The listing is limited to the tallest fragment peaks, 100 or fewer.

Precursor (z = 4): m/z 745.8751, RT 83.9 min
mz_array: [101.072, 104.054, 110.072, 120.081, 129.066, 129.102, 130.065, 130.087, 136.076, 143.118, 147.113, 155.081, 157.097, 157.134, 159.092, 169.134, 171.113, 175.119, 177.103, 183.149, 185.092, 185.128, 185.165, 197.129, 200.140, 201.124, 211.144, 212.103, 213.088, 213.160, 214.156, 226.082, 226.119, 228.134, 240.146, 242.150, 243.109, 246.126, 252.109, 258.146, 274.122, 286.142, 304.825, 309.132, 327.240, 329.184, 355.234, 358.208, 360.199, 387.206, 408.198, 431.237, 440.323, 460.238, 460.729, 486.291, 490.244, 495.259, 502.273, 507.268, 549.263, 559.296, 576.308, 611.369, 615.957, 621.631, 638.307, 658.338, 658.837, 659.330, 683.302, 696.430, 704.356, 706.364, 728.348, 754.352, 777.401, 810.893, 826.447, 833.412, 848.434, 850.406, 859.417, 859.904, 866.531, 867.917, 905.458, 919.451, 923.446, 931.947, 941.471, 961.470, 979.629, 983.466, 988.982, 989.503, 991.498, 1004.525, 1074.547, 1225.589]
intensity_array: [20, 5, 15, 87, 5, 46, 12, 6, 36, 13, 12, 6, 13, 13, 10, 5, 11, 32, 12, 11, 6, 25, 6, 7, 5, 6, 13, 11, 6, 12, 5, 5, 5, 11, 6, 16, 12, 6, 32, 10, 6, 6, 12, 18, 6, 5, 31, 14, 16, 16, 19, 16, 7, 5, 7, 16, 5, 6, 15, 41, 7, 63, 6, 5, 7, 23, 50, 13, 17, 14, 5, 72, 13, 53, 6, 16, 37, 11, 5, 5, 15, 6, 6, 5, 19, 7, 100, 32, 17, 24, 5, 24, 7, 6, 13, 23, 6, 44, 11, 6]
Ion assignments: 175.119 y1 +R; 360.199 y3 +GQ; 431.237 y4 +A; 502.273 y5 +A; 559.296 y6 +G; 706.364 y7 +F; 777.401 y8 +A; 848.434 y9 +A; 905.458 y10 +G; 1004.525 y11 +V; 252.109 b2 +NH; 309.132 b3 +G; 408.198 b4 +V; 507.268 b5 +V; 638.307 b6 +M; 754.352 b14 2+; 810.893 b15 2+ +L; 867.917 b16 2+ +N; 931.947 b17 2+ +Q; 621.631 b17 3+; 659.330 b18 3+ +L; 490.244 b5-NH3; 129.066 int(GA); 129.102 int(GV-CO); 157.097 int(GV); 185.092 int(PD-CO); 185.165 int(LV-CO); 200.140 int(LN-CO); 213.088 int(PD); 213.160 int(LV); 214.156 int(QL-CO); 228.134 int(LN); 242.150 int(QL); 243.109 int(NQ); 258.146 int(KE); 329.184 int(NTL); 387.206 int(GVVM); 101.072 Imm-Q; 104.054 Imm-M; 110.072 Imm-H; 120.081 Imm-F
Best hit: NHGVVMPDANKENTLNQLVGAAFGAAGQR at M+1
Conf.: 60%
Could also be: NHGVVMPDANKENTLNQ(deam)LVGAAFGAAGQR - 25%; NHGVVMPDANKENTLN(deam)QLVGAAFGAAGQR - 5%
Source protein: Methylmalonate-semialdehyde/malonate-semialdehyde dehydrogenase [acylating], mitochondrial (ALDH6A1, Q02252)
Protein positions: 288-316
Taxon: Homo sapiens
Neutral mass: 2979.471 Da (M+1 peak)

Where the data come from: Species: Homo sapiens. Protease used: trypsin. The technique used to fragment the peptides was HCD.